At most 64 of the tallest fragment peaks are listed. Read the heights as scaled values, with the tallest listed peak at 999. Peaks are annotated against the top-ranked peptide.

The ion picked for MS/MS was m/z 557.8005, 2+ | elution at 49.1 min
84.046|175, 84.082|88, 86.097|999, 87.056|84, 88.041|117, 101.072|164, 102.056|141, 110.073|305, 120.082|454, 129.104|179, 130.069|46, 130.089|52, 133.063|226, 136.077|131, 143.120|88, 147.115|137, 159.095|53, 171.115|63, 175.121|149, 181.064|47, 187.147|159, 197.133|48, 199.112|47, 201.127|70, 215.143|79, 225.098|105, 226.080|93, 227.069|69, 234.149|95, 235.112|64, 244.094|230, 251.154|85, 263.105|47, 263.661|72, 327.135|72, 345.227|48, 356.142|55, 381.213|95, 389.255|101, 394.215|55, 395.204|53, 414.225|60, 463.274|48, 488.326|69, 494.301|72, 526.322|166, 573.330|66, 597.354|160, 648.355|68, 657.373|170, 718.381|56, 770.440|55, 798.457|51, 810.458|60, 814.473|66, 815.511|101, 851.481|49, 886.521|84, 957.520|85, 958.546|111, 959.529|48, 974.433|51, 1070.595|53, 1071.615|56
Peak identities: 147.115: y1 +K; 234.149: y2 +S; 381.213: y3 +F; 494.301: y4 +L; 657.373: y5 +Y; 770.440: y6 +I; 244.094: b2 +EN; 129.104: y1-H2O; 130.089: y1-NH3; 226.080: b2-H2O; 227.069: b2-NH3; 327.135: b3-H2O; 102.056: a1; 84.046: immonium E-H2O; 84.082: immonium K-NH3; 86.097: immonium L/I; 87.056: immonium N; 120.082: immonium F; 136.077: immonium Y
Hits:
- ENTIYLFSK 99%
PTMs: none
Elemental formula: C52H79N11O16
Mass error: +14.2 ppm
Cleavages seen: 7 of 8
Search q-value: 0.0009
Organism: Homo sapiens
Precursor neutral mass: 1113.586 Da
Order not shown by the fragments: E1-N2

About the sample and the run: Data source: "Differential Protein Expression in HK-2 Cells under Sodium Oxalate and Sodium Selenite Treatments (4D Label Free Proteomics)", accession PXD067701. Material from Homo sapiens was analysed. Conditions of this sample: strain: HK-2; material: cells. Peptides were produced with trypsin as the protease. Measured on Q Exactive (HCD).